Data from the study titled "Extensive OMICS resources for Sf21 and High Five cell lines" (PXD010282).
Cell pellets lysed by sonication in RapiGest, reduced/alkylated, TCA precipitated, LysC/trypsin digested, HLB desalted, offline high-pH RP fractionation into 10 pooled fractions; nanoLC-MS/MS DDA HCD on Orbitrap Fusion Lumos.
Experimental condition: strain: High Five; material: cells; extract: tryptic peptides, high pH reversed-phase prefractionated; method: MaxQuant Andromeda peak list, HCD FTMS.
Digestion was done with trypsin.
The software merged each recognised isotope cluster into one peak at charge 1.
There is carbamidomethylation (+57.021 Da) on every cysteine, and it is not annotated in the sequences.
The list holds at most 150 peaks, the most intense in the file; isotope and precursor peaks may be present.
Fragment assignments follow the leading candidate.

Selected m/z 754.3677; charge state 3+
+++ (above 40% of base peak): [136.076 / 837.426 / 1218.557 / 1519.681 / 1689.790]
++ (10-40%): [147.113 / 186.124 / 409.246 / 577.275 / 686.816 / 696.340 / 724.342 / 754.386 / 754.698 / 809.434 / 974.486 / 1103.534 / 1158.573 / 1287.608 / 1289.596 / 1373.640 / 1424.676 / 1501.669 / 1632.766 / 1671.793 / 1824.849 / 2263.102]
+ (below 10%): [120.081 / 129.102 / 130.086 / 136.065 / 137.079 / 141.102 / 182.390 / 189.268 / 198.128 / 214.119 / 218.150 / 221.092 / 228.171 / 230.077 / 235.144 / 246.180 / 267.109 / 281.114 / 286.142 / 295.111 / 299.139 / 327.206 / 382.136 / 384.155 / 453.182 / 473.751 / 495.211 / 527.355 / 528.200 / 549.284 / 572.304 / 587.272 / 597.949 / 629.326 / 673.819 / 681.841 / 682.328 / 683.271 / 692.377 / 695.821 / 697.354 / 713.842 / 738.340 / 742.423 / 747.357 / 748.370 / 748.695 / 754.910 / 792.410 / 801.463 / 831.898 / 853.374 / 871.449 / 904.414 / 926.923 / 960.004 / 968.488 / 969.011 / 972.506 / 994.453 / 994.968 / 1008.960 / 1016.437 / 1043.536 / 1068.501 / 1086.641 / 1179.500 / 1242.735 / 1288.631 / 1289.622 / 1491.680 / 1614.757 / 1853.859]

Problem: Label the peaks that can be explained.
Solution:
147.113	y1 +K
246.180	y2 +V
409.246	y3 +Y
572.304	y4 +Y
629.326	y5 +G
742.423	y6 +L
871.449	y7 +E
972.506	y8 +T
1043.536	y9 +A
1158.573	y10 +D
1287.608	y11 +E
1424.676	y12 +H
577.275	b5
724.342	b6 +F
837.426	b7 +L
974.486	b8 +H
1103.534	b9 +E
1218.557	b10 +D
1289.596	b11 +A
695.821	b12(2+) +T
1519.681	b13 +E
1632.766	b14 +L
1689.790	b15 +G
926.923	b16(2+) +Y
129.102	y1-H2O
130.086	y1-NH3
228.171	y2-H2O
686.816	b12-H2O(2+)
1501.669	b13-H2O
1614.757	b14-H2O
1671.793	b15-H2O
809.434	a7
1491.680	a13
748.370	precursor-H2O(3+)
748.695	precursor-NH3(3+)
221.092	int(GY)
267.109	int(HE)
382.136	int(HED)
384.155	int(GYY)
120.081	imm. F
136.076	imm. Y
137.079	imm. Y+i

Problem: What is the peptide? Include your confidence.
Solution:
- REAGYFLHEDATELGYYVK 0.99